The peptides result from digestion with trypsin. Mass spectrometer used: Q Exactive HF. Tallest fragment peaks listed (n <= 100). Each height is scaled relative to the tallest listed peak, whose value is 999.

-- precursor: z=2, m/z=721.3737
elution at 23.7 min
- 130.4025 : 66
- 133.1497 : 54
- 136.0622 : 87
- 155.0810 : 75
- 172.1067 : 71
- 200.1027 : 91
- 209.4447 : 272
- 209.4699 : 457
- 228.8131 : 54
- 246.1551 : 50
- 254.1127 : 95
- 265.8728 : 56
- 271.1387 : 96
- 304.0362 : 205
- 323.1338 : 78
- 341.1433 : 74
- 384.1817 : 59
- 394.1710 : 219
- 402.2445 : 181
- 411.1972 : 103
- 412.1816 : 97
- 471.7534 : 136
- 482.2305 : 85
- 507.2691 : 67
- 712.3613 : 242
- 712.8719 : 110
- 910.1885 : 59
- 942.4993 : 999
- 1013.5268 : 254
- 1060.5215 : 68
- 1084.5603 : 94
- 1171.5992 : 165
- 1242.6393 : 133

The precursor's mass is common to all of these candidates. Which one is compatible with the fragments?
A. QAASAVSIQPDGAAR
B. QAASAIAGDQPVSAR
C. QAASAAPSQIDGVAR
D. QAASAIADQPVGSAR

Choice C, QAASAAPSQIDGVAR. Number of matched b and y ions: 8 for A, 8 for B, 11 for C and 8 for D.

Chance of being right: 0.99
Interpreted peaks: 246.1551 y_2 +AR, 402.2445 y_4 +GV, 942.4993 y_9, 471.7534 y_9^2, 1013.5268 y_10 +A, 507.2691 y_10^2, 1084.5603 y_11 +A, 1171.5992 y_12 +S, 1242.6393 y_13 +A, 200.1027 b_2 +QA, 271.1387 b_3 +A, 254.1127 b_3-NH3, 341.1433 b_4-NH3, 411.1972 b_5-H2O, 412.1816 b_5-NH3, 482.2305 b_6-H2O, 172.1067 a_2, 712.3613 precursor-H2O^2